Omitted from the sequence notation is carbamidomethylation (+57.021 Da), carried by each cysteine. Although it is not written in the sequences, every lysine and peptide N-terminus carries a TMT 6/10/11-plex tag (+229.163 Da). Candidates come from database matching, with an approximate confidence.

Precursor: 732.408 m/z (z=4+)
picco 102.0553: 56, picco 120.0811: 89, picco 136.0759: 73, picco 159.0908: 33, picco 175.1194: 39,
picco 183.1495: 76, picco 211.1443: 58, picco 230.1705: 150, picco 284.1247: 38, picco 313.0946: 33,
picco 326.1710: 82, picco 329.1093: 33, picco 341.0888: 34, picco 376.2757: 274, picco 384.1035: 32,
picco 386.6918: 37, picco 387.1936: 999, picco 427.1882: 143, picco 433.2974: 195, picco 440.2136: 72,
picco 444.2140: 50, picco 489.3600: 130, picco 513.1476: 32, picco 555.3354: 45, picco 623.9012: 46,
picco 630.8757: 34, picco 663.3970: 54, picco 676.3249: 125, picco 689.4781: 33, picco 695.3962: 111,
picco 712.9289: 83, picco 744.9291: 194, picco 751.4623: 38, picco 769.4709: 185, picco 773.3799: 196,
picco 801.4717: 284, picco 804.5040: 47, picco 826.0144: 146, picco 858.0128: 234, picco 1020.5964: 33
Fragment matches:
- 376.2757: y1
- 433.2974: y2
- 676.3249: y3
- 773.3799: y4
- 387.1936: y4²⁺
- 444.2140: y5²⁺
- 630.8757: b7²⁺
- 695.3962: b8²⁺
- 744.9291: b9²⁺
- 801.4717: b10²⁺
- 858.0128: b11²⁺
- 1020.5964: b14²⁺
- 183.1495: LP-CO internal
- 211.1443: LP internal
- 313.0946: PY(ph)-CO internal
- 326.1710: PLD internal
- 341.0888: PY(ph) internal
- 440.2136: PLDN internal
- 102.0553: imm E
- 136.0759: imm Y
- 230.1705: whole tag
Sequence: M(ox)GLINKEEVLLPLDNPY(ph)GK
Conf.: 99%
Chemical formula: C121[13C]12H220N26[15N]3O39PS
Calculated monoisotopic mass: 2925.5895 Da
Matched intensity: 72%
Bond coverage: 10 of 18
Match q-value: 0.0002
Protein: Uricase (Uox, P25688)
Location: 272-290
Protein's organism: Mus musculus

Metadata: The sample under study is from Mus musculus. Recorded for this sample: material: liver; extract: phosphopeptides (IMAC enrichment). Proteolysis: trypsin. Instrument: Q Exactive Plus, HCD.